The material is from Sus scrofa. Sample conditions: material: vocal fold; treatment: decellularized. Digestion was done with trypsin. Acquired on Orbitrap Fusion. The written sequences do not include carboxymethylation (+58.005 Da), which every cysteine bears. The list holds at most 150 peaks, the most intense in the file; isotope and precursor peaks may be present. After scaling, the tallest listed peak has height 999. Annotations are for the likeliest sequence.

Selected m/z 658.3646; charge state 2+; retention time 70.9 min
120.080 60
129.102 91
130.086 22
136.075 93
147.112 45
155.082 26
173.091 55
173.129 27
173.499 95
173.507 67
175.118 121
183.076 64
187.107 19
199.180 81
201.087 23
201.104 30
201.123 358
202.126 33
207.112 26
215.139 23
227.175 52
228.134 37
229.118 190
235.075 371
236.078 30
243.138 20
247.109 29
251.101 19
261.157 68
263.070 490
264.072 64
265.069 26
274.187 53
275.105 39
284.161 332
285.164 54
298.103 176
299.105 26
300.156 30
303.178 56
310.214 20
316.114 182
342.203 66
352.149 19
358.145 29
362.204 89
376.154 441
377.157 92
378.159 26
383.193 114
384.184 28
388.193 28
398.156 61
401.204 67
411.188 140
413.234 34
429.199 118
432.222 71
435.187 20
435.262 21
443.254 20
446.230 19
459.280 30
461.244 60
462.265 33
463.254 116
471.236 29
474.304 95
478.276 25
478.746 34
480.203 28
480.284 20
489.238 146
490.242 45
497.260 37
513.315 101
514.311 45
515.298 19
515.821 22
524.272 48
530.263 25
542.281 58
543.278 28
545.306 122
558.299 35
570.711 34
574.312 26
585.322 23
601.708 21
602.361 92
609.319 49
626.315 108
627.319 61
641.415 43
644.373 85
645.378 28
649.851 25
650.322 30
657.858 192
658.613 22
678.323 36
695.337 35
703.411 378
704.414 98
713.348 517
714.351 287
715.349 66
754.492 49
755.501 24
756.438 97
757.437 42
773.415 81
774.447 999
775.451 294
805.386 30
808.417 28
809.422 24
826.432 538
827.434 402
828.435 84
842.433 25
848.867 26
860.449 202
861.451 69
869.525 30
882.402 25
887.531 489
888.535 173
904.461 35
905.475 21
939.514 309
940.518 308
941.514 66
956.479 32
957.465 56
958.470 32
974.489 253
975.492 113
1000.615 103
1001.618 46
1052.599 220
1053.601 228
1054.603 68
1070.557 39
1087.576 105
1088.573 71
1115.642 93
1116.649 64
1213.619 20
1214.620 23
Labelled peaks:
  175.118 y1 +R
  274.187 y2 +V
  474.304 y4 +SL
  602.361 y5 +Q
  703.411 y6 +T
  774.447 y7 +A
  887.531 y8 +L
  1000.615 y9 +L
  1115.642 y10 +D
  201.087 b2 +EA
  316.114 b3 +D
  429.199 b4 +L
  542.281 b5 +L
  842.433 b8 +ATQ
  756.438 y7-H2O
  869.525 y8-H2O
  435.262 y8-H2O²⁺
  183.076 b2-H2O
  298.103 b3-H2O
  411.188 b4-H2O
  524.272 b5-H2O
  173.091 a2
  401.204 a4
  649.851 precursor-NH3²⁺
  300.156 ADL internal
  342.203 DLL internal
  299.105 b3-H2O iso1
  704.414 y6 iso1
  757.437 y7-H2O iso1
  775.451 y7 iso1
  888.535 y8 iso1
  1001.618 y9 iso1
  1116.649 y10 iso1
Likeliest peptide: EADLLATQSLVR, probability 99%
Modified residues: none
Elemental formula: C56H98N16O20
Share of listed intensity explained: 30%
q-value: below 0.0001
Neutral mass: 1314.715 Da
Order not shown by the fragments: E1-A2, S9-L10
Another precursor seems to contribute: TCLLISYTTNK/2 at m/z 657.83, with y1 147.112, y2 261.157, b2 263.070, y3 362.204, b3 376.154, y4 463.254, b4 489.238, y5 626.315, y6 713.348, y7 826.432, y8 939.514, y9 1052.599, y10 1213.619